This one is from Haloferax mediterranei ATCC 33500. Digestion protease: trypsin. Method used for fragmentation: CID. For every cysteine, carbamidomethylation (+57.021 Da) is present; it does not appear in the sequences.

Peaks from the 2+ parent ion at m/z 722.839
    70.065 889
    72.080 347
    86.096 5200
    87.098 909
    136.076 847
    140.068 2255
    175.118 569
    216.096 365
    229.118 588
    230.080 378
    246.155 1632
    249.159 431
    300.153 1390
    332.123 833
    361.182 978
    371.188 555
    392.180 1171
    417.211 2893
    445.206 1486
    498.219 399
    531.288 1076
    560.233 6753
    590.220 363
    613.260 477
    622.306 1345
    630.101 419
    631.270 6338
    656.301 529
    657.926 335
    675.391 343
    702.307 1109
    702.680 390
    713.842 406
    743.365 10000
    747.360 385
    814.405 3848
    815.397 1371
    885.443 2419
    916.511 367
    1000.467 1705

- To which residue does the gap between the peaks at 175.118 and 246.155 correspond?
  The residue mass of alanine (A) is 71.037, which matches the gap of 71.037.

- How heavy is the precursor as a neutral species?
  Neutral mass: 1443.663 Da; formula: (m/z − 1.00728) × 2.

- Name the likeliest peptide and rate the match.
  1) [-17.0265]-QGYLDAAPDGIDAR (99%)

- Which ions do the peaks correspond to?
  m/z 175.118: y1
m/z 246.155: y2
m/z 361.182: y3
m/z 531.288: y5
m/z 743.365: y7
m/z 814.405: y8
m/z 885.443: y9
m/z 1000.467: y10
m/z 332.123: b3
m/z 445.206: b4
m/z 560.233: b5
m/z 631.270: b6
m/z 702.307: b7
m/z 613.260: b6-H2O
m/z 417.211: a4
m/z 229.118: internal LD
m/z 300.153: internal LDA
m/z 392.180: internal YLD
m/z 498.219: internal PDGID
m/z 70.065: imm. P
m/z 86.096: imm. L/I
m/z 136.076: imm. Y

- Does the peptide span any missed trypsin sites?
  No.

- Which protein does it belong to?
  Serine protease (HFX_6076, I3RAE3), residues 155 to 168; it is shared, with other genes numbering 1.